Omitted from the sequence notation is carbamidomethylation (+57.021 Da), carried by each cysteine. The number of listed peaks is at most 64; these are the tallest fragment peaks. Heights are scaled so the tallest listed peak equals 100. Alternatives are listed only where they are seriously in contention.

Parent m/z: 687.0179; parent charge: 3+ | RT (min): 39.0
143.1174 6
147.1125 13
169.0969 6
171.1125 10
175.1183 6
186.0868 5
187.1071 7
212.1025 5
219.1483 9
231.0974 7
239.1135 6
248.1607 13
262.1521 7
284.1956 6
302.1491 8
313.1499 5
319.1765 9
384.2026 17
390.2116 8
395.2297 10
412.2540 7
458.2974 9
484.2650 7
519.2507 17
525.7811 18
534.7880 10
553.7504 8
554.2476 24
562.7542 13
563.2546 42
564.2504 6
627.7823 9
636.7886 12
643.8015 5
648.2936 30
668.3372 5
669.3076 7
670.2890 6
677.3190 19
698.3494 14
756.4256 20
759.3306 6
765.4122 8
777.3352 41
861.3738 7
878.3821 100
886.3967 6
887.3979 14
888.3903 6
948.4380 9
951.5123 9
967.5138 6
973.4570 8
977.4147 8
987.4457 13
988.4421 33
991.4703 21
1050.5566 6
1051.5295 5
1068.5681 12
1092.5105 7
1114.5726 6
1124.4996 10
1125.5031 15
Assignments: 175.1183 y1 +R, 262.1521 y2 +S, 390.2116 y3 +Q, 519.2507 y4 +E, 648.2936 y5 +E, 777.3352 y6 +E, 878.3821 y7 +T, 991.4703 y8 +L, 1092.5105 y9 +T, 171.1125 b2 +LG, 284.1956 b3 +I, 412.2540 b4 +Q, 756.4256 b7 +KTD, 967.5138 b9 +PN, 484.2650 b9 2+, 1068.5681 b10 +T, 534.7880 b10 2+, 759.3306 y6-H2O, 973.4570 y8-H2O, 643.8015 y11-NH3 2+, 395.2297 b4-NH3, 1050.5566 b10-H2O, 1051.5295 b10-NH3, 525.7811 b10-H2O 2+, 143.1174 a2, 212.1025 int PN, 231.0974 int TE, 313.1499 int PNT
Likeliest peptide: LGIQKTDPNTLTEEEQSR
Conf.: almost certain, 99%
Alternative assignments: none close
PTMs: none; Elemental formula: C85H143N25O34; Precursor error: +4.3 ppm; Intensity explained: 49%; Bonds covered: 13 of 17; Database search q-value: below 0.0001; Order not fixed by the main ion series: L1-G2, K5-D7, P8-N9

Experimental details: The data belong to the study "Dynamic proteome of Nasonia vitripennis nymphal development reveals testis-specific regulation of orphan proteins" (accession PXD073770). Source organism: Nasonia vitripennis. Digestion enzyme: trypsin. Acquisition instrument: Q Exactive HF.